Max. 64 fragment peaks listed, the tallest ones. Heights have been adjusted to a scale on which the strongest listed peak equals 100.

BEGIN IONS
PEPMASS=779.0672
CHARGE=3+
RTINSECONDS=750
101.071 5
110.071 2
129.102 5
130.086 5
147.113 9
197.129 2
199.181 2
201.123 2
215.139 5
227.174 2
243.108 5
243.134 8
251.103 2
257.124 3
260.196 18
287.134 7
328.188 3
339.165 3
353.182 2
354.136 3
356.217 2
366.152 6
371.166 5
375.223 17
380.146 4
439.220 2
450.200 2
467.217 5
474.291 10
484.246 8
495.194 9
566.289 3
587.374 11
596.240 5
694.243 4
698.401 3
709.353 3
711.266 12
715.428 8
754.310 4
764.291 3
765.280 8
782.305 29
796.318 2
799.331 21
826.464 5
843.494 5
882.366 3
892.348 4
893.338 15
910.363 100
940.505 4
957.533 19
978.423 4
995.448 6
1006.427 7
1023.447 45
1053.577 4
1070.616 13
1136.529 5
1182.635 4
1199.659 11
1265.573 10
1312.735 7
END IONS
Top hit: NGGHETDAQILELNQQLVDLK
Match probability: 99%
Modified residues: none
Elemental formula: C99H163N29O36
Precursor mass error: -0.8 ppm
Explained intensity: 85%
Backbone bonds with an ion: 17 of 20
Neutral mass: 2334.180 Da
Residues whose order the peaks leave open: N1-H4
Assigned peaks:
* 147.113 = y1 +K
* 260.196 = y2 +L
* 375.223 = y3 +D
* 474.291 = y4 +V
* 587.374 = y5 +L
* 715.428 = y6 +Q
* 843.494 = y7 +Q
* 957.533 = y8 +N
* 1070.616 = y9 +L
* 1199.659 = y10 +E
* 1312.735 = y11 +L
* 366.152 = b4
* 495.194 = b5 +E
* 596.240 = b6 +T
* 711.266 = b7 +D
* 782.305 = b8 +A
* 910.363 = b9 +Q
* 1023.447 = b10 +I
* 1136.529 = b11 +L
* 1265.573 = b12 +E
* 129.102 = y1-18
* 130.086 = y1-17
* 698.401 = y6-17
* 826.464 = y7-17
* 940.505 = y8-17
* 1182.635 = y10-17
* 694.243 = b7-17
* 764.291 = b8-18
* 765.280 = b8-17
* 892.348 = b9-18
* 893.338 = b9-17
* 1006.427 = b10-17
* 754.310 = a8
* 882.366 = a9
* 995.448 = a10
* 199.181 = IL-28 internal
* 215.139 = LE-28 internal
* 227.174 = IL internal
* 243.108 = NQ internal
* 243.134 = LE internal
* 257.124 = QQ internal
* 328.188 = LVD internal
* 356.217 = ILE internal
* 371.166 = NQQ internal
* 101.071 = imm(Q)
* 110.071 = imm(H)

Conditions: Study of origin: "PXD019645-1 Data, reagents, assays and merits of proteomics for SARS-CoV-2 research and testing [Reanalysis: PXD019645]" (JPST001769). Digestion enzyme: trypsin. Acquired on Orbitrap Fusion Lumos.